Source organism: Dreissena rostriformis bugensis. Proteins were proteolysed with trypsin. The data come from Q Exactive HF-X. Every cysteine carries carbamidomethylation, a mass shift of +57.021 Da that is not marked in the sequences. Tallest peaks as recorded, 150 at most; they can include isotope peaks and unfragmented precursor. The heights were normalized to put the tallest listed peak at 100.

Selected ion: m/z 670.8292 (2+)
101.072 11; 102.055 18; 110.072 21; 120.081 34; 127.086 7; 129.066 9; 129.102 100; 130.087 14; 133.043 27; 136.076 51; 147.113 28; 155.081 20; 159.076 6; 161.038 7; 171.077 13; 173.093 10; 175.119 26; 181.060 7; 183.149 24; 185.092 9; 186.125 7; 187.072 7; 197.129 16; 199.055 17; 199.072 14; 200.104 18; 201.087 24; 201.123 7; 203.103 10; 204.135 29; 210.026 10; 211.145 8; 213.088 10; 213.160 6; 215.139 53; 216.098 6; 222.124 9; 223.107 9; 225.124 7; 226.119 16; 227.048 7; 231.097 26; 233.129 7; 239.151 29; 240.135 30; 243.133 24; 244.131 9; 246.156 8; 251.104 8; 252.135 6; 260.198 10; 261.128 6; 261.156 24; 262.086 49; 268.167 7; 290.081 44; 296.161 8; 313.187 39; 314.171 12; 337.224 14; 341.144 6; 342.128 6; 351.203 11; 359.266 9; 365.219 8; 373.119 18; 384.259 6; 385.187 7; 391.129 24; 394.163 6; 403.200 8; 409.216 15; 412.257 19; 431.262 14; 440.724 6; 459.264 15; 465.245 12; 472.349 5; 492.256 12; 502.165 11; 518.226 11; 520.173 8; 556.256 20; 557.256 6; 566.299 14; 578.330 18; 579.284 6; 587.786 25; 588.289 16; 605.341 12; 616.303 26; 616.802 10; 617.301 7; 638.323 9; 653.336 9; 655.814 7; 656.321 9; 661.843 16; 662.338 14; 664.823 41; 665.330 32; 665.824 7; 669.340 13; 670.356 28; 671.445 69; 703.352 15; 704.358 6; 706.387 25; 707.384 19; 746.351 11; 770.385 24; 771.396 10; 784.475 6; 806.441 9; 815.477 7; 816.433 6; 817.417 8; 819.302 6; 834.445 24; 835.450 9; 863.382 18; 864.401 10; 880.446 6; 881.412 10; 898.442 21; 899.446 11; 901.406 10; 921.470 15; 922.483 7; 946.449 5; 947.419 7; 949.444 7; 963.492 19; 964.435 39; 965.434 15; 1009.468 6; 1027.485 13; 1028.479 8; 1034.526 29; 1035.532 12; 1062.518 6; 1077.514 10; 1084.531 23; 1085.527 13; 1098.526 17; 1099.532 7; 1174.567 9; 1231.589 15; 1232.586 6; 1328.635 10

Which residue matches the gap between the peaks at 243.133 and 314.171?
The match is alanine (A): gap 71.038, residue mass 71.037.

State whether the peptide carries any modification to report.
Yes. Mods: oxidation on M8.

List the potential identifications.
1. ELAEQTIM(+15.99)YAR - 99%

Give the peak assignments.
101.072	immonium Q
102.055	a1
136.076	immonium Y
175.119	y1
215.139	a2
225.124	b2-H2O
243.133	b2
246.156	y2
296.161	b3-H2O
314.171	b3
409.216	y3
440.724	y7-H2O²⁺
492.256	y4-CH4SO
556.256	y4
557.256	y4 M+1
605.341	y5-CH4SO
706.387	y6-CH4SO
707.384	y6-CH4SO M+1
770.385	y6
834.445	y7-CH4SO
835.450	y7-CH4SO M+1
880.446	y7-H2O
881.412	y7-NH3
898.442	y7
899.446	y7 M+1
963.492	y8-CH4SO
1009.468	y8-H2O
1027.485	y8
1028.479	y8 M+1
1034.526	y9-CH4SO
1035.532	y9-CH4SO M+1
1098.526	y9
1099.532	y9 M+1
Probable co-eluting peptide: CETEYPGPITCHTNFGK/3 at m/z 670.96, with y1 147.113, y2 204.135, b2 290.081, y3 351.203, b3 391.129, y4 465.245, b4 520.173, y6 703.352, y7 863.382, y8 964.435, y9 1077.514, y10 1174.567, y11 1231.589, y12 1328.635